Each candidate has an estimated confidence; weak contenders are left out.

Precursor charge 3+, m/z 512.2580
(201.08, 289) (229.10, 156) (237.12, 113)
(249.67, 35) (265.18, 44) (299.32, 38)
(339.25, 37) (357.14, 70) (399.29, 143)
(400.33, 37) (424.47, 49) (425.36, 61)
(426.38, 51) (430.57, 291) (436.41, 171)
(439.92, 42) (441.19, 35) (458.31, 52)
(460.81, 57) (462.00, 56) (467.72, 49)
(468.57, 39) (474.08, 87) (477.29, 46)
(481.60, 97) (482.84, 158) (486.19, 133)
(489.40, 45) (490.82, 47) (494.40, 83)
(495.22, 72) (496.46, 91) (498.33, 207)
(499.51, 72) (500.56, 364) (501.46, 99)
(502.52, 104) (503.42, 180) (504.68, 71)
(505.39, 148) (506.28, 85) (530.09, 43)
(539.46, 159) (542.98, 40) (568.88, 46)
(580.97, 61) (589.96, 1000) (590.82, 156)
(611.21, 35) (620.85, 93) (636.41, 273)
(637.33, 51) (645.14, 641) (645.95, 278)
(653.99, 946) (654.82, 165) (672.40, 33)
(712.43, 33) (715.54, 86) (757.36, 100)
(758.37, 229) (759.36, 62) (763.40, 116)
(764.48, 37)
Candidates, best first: {"DLQTIDHDVVSHR": 0.99}
PTMs: none | Precursor error: -0.9 ppm | Cleavages seen: 8 of 12 | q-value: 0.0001
Peak identities:
* 201.08 = a2+
* 229.10 = b2+
* 339.25 = b3-H2O+
* 357.14 = b3+
* 399.29 = y3+
* 400.33 = y3+ iso1
* 425.36 = y7++
* 436.41 = y11+++
* 441.19 = b4-NH3+
* 458.31 = b4+
* 482.84 = y8++
* 498.33 = y4+
* 499.51 = y4+ iso1
* 539.46 = y9++
* 568.88 = b10++
* 589.96 = y10++
* 645.14 = y11-H2O++
* 653.99 = y11++
* 712.43 = y6+

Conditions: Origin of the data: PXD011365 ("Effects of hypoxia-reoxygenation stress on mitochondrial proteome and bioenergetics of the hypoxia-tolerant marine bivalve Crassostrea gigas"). In terms of species, the sample is from Magallana gigas. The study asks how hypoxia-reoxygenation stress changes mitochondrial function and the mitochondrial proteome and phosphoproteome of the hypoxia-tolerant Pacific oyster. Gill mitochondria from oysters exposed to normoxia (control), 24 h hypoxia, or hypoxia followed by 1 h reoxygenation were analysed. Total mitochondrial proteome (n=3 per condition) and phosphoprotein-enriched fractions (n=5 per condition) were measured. Recorded for this sample: material: gill mitochondria; extract: phosphoprotein-enriched mitochondrial proteins. Digestion enzyme: trypsin. The fragment scans are low resolution (about ±0.5 m/z).